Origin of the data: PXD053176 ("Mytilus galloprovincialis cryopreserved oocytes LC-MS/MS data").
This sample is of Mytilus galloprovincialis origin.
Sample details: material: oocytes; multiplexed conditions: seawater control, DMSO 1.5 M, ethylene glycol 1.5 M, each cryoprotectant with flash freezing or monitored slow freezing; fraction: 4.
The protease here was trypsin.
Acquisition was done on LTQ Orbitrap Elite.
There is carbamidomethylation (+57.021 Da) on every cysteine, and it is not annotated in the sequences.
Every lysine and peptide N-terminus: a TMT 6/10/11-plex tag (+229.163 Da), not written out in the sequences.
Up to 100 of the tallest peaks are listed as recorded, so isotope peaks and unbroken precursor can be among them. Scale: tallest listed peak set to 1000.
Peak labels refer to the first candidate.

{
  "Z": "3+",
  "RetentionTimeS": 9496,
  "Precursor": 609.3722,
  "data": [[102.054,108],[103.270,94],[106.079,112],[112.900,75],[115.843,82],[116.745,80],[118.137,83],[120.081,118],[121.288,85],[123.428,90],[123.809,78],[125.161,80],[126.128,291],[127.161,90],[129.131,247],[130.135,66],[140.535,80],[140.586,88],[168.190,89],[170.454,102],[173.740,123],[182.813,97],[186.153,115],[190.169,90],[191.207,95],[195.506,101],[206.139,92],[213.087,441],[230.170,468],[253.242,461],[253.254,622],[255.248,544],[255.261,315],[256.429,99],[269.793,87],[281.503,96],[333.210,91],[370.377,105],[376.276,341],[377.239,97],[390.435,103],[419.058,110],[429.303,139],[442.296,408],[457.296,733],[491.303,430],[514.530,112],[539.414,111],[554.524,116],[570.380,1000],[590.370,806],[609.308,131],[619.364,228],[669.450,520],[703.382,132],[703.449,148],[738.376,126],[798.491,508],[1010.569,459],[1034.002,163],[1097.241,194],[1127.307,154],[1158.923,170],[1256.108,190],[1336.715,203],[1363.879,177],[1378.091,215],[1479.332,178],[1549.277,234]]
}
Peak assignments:
m/z 376.28: y1 +K
m/z 491.30: y2 +D
m/z 590.37: y3 +V
m/z 703.45: y4 +I
m/z 457.30: b2 +NL
m/z 570.38: b3 +L
m/z 669.45: b4 +V
m/z 798.49: b5 +E
m/z 1010.57: b7 +PD
m/z 429.30: a2
m/z 102.05: imm. E
m/z 230.17: intact tag
m/z 126.13: reporter
m/z 129.13: reporter
m/z 130.14: reporter
Match: NLLVEPDLIVDK
Match probability: 99%
Monoisotopic mass: 1825.0966 Da | Mass error: -1.0 ppm | Backbone bonds with an ion: 9 of 11 | Measured neutral mass: 1825.095 Da